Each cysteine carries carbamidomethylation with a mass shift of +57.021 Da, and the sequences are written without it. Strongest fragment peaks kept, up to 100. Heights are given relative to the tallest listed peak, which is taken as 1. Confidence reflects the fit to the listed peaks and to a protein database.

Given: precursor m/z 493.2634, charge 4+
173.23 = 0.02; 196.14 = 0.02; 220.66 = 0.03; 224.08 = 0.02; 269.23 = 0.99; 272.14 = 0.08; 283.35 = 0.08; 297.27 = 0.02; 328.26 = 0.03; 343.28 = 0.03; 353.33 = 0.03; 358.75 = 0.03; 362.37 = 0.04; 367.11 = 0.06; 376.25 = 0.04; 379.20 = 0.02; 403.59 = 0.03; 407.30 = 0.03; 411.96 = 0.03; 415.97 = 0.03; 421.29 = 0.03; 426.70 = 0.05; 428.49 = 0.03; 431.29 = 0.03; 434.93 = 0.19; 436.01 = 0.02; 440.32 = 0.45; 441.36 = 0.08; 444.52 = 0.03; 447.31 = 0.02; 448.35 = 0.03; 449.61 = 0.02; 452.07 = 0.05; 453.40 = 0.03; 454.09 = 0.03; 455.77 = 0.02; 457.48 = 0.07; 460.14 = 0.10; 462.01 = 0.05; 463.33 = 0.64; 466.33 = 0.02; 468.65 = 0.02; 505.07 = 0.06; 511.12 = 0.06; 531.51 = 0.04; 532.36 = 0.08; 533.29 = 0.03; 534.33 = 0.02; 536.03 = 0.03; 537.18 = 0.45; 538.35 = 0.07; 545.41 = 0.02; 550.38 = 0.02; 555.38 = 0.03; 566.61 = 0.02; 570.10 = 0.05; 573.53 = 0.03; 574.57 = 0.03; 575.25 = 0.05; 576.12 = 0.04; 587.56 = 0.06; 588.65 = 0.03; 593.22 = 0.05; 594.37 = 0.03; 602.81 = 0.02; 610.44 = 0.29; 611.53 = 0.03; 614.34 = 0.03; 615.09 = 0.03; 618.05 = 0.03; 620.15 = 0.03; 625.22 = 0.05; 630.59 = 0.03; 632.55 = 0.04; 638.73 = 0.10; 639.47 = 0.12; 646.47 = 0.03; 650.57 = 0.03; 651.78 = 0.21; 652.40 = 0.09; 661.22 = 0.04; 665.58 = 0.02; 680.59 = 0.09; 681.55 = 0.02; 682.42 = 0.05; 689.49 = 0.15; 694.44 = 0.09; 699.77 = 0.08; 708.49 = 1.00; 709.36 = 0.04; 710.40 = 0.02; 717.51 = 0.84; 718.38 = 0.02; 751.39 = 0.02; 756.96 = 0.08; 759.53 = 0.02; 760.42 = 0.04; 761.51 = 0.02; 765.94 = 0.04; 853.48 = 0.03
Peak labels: 272.14 = y2 +PR; 343.28 = y3 +A; 440.32 = y4 +P; 537.18 = y5 +P; 269.23 = y5^2; 610.44 = y11^2; 689.49 = y13^2 +GT; 460.14 = y13^3; 367.11 = b3 +DNH; 593.22 = b5 +LL; 751.39 = b7 +GT; 717.51 = b13^2; 680.59 = y13-H2O^2; 708.49 = b13-H2O^2; 651.78 = b12-H2O^2 or y12-H2O^2; 441.36 = y4 M+1; 538.35 = y5 M+1
Call: DNHLLGTFDLHGIPPAPR
Assignment confidence: high, 99%
Next best: none in contention
Precursor error: +3.8 ppm | Bond coverage: 7 of 17 | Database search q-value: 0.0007 | Neutral mass: 1969.024 Da | Residues whose order the peaks leave open: D1-H3, G6-T7, F8-I13, P17-R18

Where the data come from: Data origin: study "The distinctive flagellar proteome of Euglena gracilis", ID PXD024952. Sample origin: Euglena gracilis. Experimental condition: strain: Z1; medium: Hutner's medium; material: flagellar fraction. Protein digestion was performed with trypsin. Spectra from LTQ Orbitrap Velos, fragmentation method CID. Expect fragment mass errors of up to 0.5 m/z.